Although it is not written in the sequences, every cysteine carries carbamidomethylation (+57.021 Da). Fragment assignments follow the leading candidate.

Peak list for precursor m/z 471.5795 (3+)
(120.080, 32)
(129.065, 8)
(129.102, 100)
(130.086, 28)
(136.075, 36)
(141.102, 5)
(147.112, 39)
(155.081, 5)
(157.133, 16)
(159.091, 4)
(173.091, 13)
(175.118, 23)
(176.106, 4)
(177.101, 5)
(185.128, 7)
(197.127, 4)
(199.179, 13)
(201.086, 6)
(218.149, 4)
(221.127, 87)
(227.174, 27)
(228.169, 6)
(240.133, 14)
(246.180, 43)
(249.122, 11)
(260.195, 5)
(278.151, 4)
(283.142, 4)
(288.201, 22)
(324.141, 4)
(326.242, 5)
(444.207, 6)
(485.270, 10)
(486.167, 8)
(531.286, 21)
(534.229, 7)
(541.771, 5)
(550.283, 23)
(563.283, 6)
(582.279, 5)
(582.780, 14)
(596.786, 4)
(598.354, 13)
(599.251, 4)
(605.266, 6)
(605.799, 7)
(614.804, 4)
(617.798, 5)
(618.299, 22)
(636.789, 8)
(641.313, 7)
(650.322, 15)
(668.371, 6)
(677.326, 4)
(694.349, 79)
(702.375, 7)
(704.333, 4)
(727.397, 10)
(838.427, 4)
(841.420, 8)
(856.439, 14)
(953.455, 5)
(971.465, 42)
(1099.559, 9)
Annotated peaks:
129.102  y1-H2O
130.086  y1-NH3
147.112  y1
157.133  a2
185.128  b2
260.195  y2
444.207  internal AEKD
485.270  y4
541.771  y9-NH3^2
550.283  y9^2
598.354  y5
605.799  y10-H2O^2
614.804  y10^2
641.313  y11-H2O^2
650.322  y11^2
727.397  y6
838.427  y7-H2O
856.439  y7
953.455  y8-H2O
971.465  y8
1099.559  y9
Putative peptide: IAEKDEEID[Dehydrated]QLK (prob. 0.85)
Calculated monoisotopic mass: 1411.7195 Da; Precursor error: -2.0 ppm; Explained intensity: 38%; Bonds covered: 10 of 11; Precursor neutral mass: 1411.717 Da; Stretches of unproven order: D9-Q10

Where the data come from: Taxonomy: Mus musculus. Sample conditions: strain: C57BL/6J; material: quadriceps muscle; extract: multiplexed kinase inhibitor bead enrichment. Peptides were generated by digestion with trypsin. Acquisition: HCD on Q Exactive HF.